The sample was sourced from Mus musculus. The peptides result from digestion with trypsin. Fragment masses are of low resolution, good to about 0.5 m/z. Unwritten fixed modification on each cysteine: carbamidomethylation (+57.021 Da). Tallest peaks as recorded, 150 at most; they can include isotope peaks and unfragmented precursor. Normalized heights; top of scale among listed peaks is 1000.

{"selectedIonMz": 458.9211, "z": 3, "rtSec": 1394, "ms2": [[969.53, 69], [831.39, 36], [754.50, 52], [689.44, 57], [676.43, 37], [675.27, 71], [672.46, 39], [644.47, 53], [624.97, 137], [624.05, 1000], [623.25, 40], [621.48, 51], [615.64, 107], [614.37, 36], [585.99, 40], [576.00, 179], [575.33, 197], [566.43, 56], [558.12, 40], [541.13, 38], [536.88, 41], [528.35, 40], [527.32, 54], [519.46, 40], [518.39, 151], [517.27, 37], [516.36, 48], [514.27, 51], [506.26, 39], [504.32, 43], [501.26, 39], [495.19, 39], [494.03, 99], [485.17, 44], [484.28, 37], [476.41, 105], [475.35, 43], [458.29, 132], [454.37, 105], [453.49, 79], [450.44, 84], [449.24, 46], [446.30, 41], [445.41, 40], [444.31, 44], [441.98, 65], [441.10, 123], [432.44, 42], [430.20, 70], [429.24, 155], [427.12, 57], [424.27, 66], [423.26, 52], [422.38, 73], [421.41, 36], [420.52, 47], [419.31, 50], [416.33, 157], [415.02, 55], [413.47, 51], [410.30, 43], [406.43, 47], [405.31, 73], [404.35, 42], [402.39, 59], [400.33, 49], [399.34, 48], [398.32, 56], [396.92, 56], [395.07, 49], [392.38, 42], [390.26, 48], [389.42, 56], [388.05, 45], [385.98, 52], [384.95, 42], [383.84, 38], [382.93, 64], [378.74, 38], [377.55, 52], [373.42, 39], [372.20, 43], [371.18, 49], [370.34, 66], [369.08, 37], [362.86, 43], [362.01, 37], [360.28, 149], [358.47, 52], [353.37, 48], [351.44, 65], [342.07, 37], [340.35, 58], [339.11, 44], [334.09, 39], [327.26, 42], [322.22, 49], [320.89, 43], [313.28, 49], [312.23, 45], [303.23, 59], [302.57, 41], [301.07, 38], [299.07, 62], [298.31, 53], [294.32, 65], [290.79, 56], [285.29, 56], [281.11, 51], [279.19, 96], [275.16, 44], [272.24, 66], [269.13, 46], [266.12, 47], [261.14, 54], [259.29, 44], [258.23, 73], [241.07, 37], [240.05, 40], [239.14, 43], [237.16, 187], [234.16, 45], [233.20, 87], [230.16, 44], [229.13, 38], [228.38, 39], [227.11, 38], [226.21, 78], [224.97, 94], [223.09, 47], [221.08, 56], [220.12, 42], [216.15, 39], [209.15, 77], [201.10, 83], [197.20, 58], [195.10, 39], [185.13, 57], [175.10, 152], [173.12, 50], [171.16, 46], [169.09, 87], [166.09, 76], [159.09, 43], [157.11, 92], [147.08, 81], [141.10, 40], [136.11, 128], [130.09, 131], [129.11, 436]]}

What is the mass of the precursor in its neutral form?
1373.741 Da = 3 × (m/z − 1.00728).

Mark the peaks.
| m/z | ion |
|---|---|
| 136.11 | immonium Y |
| 157.11 | y1-H2O |
| 175.10 | y1 |
| 279.19 | b5-H2O²⁺ |
| 303.23 | y2 |
| 416.33 | y3 |
| 429.24 | y7²⁺ |
| 494.03 | y8²⁺ |
| 518.39 | b4 |
| 519.46 | b4+i |
| 575.33 | b5 or y9²⁺ |
| 624.05 | y10²⁺ |
| 644.47 | y5 |

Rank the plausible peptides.
KPYEGRVEIQR 0.99

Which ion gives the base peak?
What appears at m/z 624.05 is y10²⁺, namely the last 10 residues (PYEGRVEIQR), charge 2+.